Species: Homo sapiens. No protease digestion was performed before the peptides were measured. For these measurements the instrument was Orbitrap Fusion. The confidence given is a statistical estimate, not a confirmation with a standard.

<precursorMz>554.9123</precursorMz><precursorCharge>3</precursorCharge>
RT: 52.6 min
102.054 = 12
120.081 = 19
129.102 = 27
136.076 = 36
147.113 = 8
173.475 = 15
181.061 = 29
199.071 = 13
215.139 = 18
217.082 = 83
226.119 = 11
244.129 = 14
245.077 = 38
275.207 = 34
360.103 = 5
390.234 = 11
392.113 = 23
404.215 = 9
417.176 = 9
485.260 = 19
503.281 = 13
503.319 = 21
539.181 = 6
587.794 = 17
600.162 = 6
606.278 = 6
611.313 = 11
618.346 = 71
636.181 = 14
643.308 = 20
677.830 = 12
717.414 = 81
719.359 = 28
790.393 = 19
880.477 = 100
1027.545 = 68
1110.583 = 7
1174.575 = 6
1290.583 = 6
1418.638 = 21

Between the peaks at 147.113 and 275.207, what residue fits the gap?
Difference 128.094, in line with lysine (K) (residue mass 128.095).

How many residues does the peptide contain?
The peptide is 13 residues long.

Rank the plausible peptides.
DEDEM[+15.9949]FYVDLDKK
Match probability: 0.99
Alternatives: -

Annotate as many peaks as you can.
E immonium (102.05), F immonium (120.08), y1-H2O (129.10), Y immonium (136.08), y1 (147.11), a2 (217.08), int. DK (244.13), b2 (245.08), y2 (275.21), b3 (360.10), y3 (390.23), int. DEM[+15.9949] (392.11), y4 (503.32), int. DEM[+15.9949]F (539.18), y9++ (587.79), y5 (618.35), b5 (636.18), y10-H2O++ (643.31), y6 (717.41), y7 (880.48), y8 (1027.55), y9-CH4SO (1110.58), y9 (1174.58), y11 (1418.64)

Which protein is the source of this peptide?
HLA class II histocompatibility antigen, DP alpha 1 chain (HLA-DPA1, P20036), residues 58 to 70.

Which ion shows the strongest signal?
Peak at m/z 880.477, assigned y7: the last 7 residues (YVDLDKK), charge 1+.